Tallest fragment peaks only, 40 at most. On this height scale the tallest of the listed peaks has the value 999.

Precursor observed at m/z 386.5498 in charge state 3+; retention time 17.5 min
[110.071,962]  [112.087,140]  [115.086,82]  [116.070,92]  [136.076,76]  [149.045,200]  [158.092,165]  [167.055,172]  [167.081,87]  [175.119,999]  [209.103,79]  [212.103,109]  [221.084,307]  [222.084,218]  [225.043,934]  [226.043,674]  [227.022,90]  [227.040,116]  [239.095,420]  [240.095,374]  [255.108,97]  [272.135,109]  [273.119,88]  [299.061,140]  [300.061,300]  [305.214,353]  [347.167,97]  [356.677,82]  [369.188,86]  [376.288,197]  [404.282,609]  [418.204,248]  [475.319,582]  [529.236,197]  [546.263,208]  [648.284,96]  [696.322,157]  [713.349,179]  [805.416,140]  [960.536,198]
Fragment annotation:
175.119,y1 +R
347.167,y3 +GD
418.204,y4 +A
546.263,y5 +Q
404.282,b1 +[TMTpro]-V
475.319,b2 +A
158.092,y1-17
272.135,y2-18
273.119,y2-17
529.236,y5-17
376.288,a1
209.103,internal-AH
110.071,Imm-H
112.087,Imm-R-17
305.214,tag ion
ID: [TMTpro]-VAHQAGDR
Conf.: high
Modified residues: a TMTpro tag on the N-terminus
Theoretical neutral mass: 1156.6274 Da
Error: +0.2 ppm
Share of listed intensity explained: 48%
Residues whose order the peaks leave open: G6-D7

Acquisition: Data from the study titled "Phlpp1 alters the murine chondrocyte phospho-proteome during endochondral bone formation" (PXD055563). organism=Mus musculus. Proteins were proteolysed with trypsin. For these measurements the instrument was Orbitrap Fusion Lumos.